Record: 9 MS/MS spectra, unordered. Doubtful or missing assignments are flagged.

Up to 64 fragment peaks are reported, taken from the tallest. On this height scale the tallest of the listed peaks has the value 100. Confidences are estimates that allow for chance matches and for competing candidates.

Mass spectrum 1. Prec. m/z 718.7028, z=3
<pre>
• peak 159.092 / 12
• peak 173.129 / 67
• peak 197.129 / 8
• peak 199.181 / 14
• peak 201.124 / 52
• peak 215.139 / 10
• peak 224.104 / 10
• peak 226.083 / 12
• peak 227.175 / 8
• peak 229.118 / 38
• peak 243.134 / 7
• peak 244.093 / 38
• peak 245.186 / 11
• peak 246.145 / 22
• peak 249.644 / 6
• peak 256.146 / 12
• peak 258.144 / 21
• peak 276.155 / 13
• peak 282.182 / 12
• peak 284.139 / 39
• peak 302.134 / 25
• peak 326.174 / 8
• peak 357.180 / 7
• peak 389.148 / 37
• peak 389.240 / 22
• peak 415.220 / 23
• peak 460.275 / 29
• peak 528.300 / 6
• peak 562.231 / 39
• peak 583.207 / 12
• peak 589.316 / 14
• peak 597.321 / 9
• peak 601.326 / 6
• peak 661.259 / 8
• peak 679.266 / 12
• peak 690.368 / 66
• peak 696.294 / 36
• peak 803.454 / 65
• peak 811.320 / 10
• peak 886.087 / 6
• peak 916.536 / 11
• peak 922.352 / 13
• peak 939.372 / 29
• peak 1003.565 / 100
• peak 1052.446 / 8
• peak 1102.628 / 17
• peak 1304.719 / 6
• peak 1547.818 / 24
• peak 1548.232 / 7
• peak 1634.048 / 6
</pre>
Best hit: NQD(-18.01)ENIDQLVSILTEALEK 0.75; NQDE(-18.01)NIDQLVSILTEALEK 0.15
The peaks do not settle the modification site.
Ions assigned, assuming the first: 173.13 (internal-SI-CO); 197.13 (internal-LT-H2O); 199.18 (internal-IL-CO); 201.12 (internal-SI); 215.14 (internal-LT); 226.08 (b2-NH3); 227.18 (internal-IL); 229.12 (internal-ID); 243.13 (internal-LE); 244.09 (internal-EN); 258.14 (y2-H2O); 276.16 (y2); 302.13 (internal-TEA); 389.24 (y3); 415.22 (internal-LTEA); 460.28 (y4); 583.21 (b5); 589.32 (y5); 679.27 (b6-NH3); 690.37 (y6); 696.29 (b6); 803.45 (y7); 811.32 (b7); 916.54 (y8); 922.35 (b8-NH3); 939.37 (b8); 1003.57 (y9); 1052.45 (b9); 1102.63 (y10)

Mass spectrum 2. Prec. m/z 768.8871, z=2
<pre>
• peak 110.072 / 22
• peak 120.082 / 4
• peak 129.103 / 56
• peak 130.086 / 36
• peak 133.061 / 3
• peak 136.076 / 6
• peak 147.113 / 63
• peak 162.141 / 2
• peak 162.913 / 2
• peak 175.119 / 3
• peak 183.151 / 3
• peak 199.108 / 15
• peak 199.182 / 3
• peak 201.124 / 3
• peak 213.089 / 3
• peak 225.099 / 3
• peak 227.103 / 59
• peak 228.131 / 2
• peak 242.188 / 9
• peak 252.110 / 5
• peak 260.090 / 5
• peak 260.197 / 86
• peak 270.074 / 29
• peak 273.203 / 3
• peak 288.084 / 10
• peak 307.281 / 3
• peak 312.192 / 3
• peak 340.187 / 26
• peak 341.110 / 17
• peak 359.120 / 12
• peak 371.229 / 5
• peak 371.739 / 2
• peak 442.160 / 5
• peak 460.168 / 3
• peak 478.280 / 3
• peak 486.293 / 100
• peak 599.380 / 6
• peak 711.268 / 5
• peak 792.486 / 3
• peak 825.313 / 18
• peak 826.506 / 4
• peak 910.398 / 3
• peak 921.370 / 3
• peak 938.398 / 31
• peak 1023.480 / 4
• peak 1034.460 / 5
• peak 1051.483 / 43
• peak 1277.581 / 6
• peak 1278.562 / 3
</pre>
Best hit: (+27.99)-GDSATNHNLLPEIK 0.85
Chemical formula: C65H105N19O24
Precursor error: +1.1 ppm
Explained intensity: 92%
Ions assigned: 110.07 (Imm-H); 129.10 (y1-H2O); 130.09 (y1-NH3); 147.11 (y1); 199.11 (internal-PE-CO); 227.10 (internal-PE); 242.19 (y2-H2O); 252.11 (internal-NH); 260.09 (a3); 260.20 (y2); 270.07 (b3-H2O); 288.08 (b3); 340.19 (internal-LPE); 341.11 (b4-H2O); 359.12 (b4); 371.23 (y3-H2O); 442.16 (b5-H2O); 460.17 (b5); 478.28 (internal-HNLL); 486.29 (y4); 599.38 (y5); 711.27 (b7); 825.31 (b8); 826.51 (y7); 910.40 (a9); 921.37 (b9-NH3); 938.40 (b9); 1034.46 (b10-NH3); 1051.48 (b10); 1277.58 (b12)

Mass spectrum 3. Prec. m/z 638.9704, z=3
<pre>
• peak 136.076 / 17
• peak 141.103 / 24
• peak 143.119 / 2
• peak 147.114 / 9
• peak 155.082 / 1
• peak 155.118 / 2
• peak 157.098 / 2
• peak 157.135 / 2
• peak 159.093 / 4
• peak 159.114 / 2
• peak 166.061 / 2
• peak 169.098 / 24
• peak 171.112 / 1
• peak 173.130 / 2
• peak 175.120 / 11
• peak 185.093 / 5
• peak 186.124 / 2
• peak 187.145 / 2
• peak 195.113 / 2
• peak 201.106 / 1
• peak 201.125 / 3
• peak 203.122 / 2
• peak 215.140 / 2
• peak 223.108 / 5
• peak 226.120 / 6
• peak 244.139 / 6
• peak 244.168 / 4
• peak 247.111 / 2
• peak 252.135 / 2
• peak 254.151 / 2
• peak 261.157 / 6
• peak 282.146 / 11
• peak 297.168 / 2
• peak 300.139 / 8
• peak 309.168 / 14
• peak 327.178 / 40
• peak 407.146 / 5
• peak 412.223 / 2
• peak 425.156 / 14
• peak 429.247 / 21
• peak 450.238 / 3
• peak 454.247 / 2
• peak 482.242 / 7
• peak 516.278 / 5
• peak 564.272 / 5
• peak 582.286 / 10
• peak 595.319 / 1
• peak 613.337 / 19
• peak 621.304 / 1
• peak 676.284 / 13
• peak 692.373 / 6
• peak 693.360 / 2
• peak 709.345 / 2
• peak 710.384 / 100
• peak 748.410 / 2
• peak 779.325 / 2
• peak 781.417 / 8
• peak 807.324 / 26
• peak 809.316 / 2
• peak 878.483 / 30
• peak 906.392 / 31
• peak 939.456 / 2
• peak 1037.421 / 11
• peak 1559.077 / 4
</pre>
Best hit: RST(+79.97)PPGMVMPAPPSPANK 0.85; RS(+79.97)TPPGMVMPAPPSPANK 0.15
The peaks do not settle the modification site.
Chemical formula: C79H132N23O26PS2
Precursor error: +0.0 ppm
Explained intensity: 79%
Ions assigned, assuming the first: 141.10 (internal-PA-CO); 147.11 (y1); 155.08 (internal-PG); 157.10 (internal-PS-CO); 169.10 (internal-PA); 185.09 (internal-PS); 195.11 (internal-PP); 244.14 (b2); 252.14 (internal-PPG); 261.16 (y2); 282.15 (internal-PPS); 300.14 (internal-MPA); 327.18 (b3-H3PO4); 407.15 (b3-H2O); 412.22 (y4-NH3); 425.16 (b3); 429.25 (y4); 450.24 (internal-PAPPS); 482.24 (internal-PPGMV); 516.28 (y5); 595.32 (y6-H2O); 613.34 (y6); 676.28 (b6); 692.37 (y7-H2O); 693.36 (y7-NH3); 709.35 (b7-H3PO4); 710.38 (y7); 779.33 (a7); 781.42 (y8); 807.32 (b7); 878.48 (y9); 906.39 (b8); 939.46 (b9-H3PO4); 1037.42 (b9)

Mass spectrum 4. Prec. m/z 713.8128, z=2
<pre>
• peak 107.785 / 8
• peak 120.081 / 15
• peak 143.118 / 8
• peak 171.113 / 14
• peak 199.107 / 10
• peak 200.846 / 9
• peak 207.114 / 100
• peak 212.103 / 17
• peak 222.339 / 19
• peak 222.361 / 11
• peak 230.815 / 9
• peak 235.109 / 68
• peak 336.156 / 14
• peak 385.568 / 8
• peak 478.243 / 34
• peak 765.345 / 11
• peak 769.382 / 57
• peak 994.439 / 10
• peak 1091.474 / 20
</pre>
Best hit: SFTPNDTADMTAR 0.80
Ions assigned: 120.08 (Imm-F); 171.11 (internal-TP-CO); 199.11 (internal-TP); 207.11 (a2); 212.10 (internal-PN); 235.11 (b2); 336.16 (b3); 478.24 (y4); 765.35 (y7); 994.44 (y9); 1091.47 (y10)

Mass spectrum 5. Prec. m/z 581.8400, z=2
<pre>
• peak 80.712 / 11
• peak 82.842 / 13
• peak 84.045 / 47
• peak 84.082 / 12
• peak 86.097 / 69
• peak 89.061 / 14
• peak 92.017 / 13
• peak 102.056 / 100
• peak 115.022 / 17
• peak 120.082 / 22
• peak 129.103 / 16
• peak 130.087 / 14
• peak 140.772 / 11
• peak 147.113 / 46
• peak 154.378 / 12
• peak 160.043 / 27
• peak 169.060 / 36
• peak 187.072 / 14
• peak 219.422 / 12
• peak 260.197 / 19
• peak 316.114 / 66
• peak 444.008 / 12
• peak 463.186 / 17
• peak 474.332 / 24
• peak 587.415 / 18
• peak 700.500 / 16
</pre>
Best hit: (+27.99)-SAEFLLTLLK 0.90
Chemical formula: C55H91N11O16
Precursor error: +0.8 ppm
Explained intensity: 79%
Ions assigned: 84.05 (Imm-E-H2O); 84.08 (Imm-K-NH3); 86.10 (Imm-L/I); 102.06 (Imm-E); 120.08 (Imm-F); 129.10 (y1-H2O); 130.09 (y1-NH3); 147.11 (y1); 169.06 (b2-H2O); 187.07 (b2); 260.20 (y2); 316.11 (b3); 463.19 (b4); 474.33 (y4); 587.42 (y5); 700.50 (y6)

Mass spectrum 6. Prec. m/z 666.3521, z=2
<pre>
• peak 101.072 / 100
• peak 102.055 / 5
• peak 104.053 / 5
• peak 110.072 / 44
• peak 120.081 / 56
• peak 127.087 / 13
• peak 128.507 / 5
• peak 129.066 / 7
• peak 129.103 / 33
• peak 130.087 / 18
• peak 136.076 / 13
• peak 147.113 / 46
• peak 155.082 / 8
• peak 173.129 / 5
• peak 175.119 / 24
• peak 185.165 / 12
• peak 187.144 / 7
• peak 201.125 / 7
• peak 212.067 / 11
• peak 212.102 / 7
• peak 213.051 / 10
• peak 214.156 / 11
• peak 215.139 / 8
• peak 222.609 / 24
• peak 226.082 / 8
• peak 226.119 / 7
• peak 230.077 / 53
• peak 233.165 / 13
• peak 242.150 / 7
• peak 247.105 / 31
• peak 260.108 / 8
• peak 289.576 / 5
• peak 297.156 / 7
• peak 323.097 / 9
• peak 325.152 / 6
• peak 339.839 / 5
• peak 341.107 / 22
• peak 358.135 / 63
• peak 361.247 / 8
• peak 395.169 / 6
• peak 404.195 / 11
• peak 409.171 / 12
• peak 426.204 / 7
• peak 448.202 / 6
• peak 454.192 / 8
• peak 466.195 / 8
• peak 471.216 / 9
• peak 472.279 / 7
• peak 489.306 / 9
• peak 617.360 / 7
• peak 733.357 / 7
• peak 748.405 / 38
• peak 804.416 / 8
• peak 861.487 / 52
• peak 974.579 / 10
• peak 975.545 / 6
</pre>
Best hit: DNQIIMQQTLK 0.99
Chemical formula: C56H98N16O19S
Precursor error: -1.4 ppm
Explained intensity: 54%
Ions assigned: 101.07 (Imm-Q); 104.05 (Imm-M); 129.10 (y1-H2O); 130.09 (y1-NH3); 147.11 (y1); 212.07 (b2-H2O); 213.05 (b2-NH3); 230.08 (b2); 341.11 (b3-NH3); 358.14 (b3); 361.25 (y3); 454.19 (b4-NH3); 471.22 (b4); 472.28 (y4-NH3); 489.31 (y4); 617.36 (y5); 748.41 (y6); 861.49 (y7); 974.58 (y8)

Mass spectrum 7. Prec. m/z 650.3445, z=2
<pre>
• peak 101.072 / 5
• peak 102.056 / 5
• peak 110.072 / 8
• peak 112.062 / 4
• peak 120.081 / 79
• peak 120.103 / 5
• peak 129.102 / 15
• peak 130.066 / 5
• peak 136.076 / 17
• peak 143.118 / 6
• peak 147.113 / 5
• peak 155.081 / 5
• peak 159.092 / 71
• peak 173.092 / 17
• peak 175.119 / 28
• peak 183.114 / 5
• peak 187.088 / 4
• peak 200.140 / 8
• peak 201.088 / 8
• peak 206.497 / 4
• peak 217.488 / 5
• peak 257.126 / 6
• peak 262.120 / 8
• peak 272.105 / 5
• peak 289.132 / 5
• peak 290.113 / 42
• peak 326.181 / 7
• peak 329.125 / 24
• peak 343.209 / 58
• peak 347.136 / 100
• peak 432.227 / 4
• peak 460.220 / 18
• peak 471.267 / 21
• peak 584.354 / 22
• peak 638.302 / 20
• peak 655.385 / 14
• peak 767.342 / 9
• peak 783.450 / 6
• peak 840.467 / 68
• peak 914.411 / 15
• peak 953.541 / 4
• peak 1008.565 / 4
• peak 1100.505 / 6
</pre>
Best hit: (+27.99)-NFGIGQAIQPAR 0.85
Chemical formula: C57H90N18O17
Precursor error: +1.0 ppm
Explained intensity: 67%
Ions assigned: 101.07 (Imm-Q); 120.08 (Imm-F); 175.12 (y1); 257.13 (internal-GQA); 262.12 (a2); 272.11 (b2-H2O); 290.11 (b2); 326.18 (y3-NH3); 329.13 (b3-H2O); 343.21 (y3); 347.14 (b3); 432.23 (a4); 460.22 (b4); 471.27 (y4); 584.35 (y5); 655.39 (y6); 783.45 (y7); 840.47 (y8)

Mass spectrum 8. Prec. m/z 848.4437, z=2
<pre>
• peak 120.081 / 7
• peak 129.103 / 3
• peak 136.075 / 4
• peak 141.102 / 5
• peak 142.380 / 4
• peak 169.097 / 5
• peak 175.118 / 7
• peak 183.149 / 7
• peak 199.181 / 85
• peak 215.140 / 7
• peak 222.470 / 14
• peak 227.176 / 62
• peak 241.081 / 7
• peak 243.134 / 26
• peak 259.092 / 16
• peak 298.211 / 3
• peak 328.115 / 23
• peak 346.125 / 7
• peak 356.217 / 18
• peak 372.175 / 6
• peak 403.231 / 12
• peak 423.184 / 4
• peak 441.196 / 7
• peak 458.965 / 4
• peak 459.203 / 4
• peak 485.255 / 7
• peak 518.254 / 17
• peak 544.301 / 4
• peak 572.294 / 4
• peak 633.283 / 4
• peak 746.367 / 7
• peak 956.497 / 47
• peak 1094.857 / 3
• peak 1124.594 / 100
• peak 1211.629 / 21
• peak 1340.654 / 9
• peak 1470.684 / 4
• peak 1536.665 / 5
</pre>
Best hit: ILEESPAPLLDDVT(+27.99)R 0.90
Chemical formula: C74H122N18O27
Precursor error: +0.1 ppm
Explained intensity: 87%
Ions assigned: 141.10 (internal-PA-CO); 169.10 (internal-PA); 175.12 (y1); 199.18 (a2); 215.14 (internal-LE-CO); 227.18 (b2); 241.08 (internal-EE-H2O); 243.13 (internal-LE); 259.09 (internal-EE); 328.12 (internal-EES-H2O); 346.13 (internal-EES); 356.22 (b3); 372.18 (internal-LEE); 403.23 (y3); 485.26 (b4); 518.25 (y4); 544.30 (a5); 572.29 (b5); 633.28 (y5); 746.37 (y6); 956.50 (y8); 1124.59 (y10); 1211.63 (y11); 1340.65 (y12)

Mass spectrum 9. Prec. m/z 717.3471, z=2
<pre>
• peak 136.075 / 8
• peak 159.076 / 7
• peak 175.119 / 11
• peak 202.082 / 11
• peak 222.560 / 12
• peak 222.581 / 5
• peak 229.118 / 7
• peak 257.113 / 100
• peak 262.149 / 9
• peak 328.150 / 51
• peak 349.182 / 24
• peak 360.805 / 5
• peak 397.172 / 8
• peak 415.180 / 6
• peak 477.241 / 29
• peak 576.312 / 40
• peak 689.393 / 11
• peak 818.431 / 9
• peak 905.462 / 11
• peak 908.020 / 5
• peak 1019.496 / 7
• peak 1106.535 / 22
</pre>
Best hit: (+27.99)-EVASNSELVQSSR 0.90
Chemical formula: C57H96N18O25
Precursor error: +0.2 ppm
Explained intensity: 91%
Ions assigned: 159.08 (internal-AS); 175.12 (y1); 202.08 (internal-SN); 229.12 (a2); 257.11 (b2); 262.15 (y2); 328.15 (b3); 349.18 (y3); 397.17 (b4-H2O); 415.18 (b4); 477.24 (y4); 576.31 (y5); 689.39 (y6); 818.43 (y7); 905.46 (y8); 1019.50 (y9); 1106.54 (y10)

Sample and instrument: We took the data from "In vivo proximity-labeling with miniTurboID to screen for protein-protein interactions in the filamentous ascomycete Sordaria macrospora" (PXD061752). The sample material stems from Sordaria macrospora. Proximity labeling (BioID) with a smaller miniTurboID biotin ligase was tested in the filamentous fungus Sordaria macrospora, using the STRIPAK interactor SCI1 as bait. Strains expressing SCI1-TurboID, SCI1-miniTurboID (complementing a sci1 deletion) or free TurboID (control) were grown in three biological replicates, and biotinylated proteins were enriched and identified by label-free LC-MS. Proteolytic enzyme: trypsin. The spectra were recorded on Q Exactive HF. These are deconvoluted peaks, so an ion of higher charge, the precursor included, can appear at its 1+ m/z.